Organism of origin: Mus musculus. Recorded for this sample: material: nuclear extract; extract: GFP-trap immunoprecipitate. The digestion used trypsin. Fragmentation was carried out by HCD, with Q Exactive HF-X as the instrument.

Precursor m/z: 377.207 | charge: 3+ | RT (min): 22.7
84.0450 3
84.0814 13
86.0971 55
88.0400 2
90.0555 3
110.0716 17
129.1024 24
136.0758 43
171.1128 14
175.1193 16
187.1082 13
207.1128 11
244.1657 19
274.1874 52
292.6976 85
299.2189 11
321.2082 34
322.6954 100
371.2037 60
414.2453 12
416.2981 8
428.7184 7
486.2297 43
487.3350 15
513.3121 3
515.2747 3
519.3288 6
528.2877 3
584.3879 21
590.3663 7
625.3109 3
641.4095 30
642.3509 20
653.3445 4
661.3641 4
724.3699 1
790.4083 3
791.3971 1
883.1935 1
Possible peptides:
* DVRDVRDVR - confident, 98%
Modified residues: none; Formula: C45H80N18O16; Calculated monoisotopic mass: 1128.6000 Da; Matched intensity: 39%; Bond coverage: 4 of 8; Protein: Zinc finger CCCH domain-containing protein 13 (Zc3h13, E9Q784); Observed mass: 1128.599 Da; Order taken from the database: D1-R3, V5-D7
What each peak is: {"175.1193": "y1 +R", "274.1874": "y2 +V", "322.6954": "y5++ +VRD", "371.2037": "b3 +DVR", "486.2297": "b4 +D", "428.7184": "b7++ +VRD", "528.2877": "y4-NH3", "724.3699": "b6-NH3", "88.0400": "a1", "187.1082": "a2"}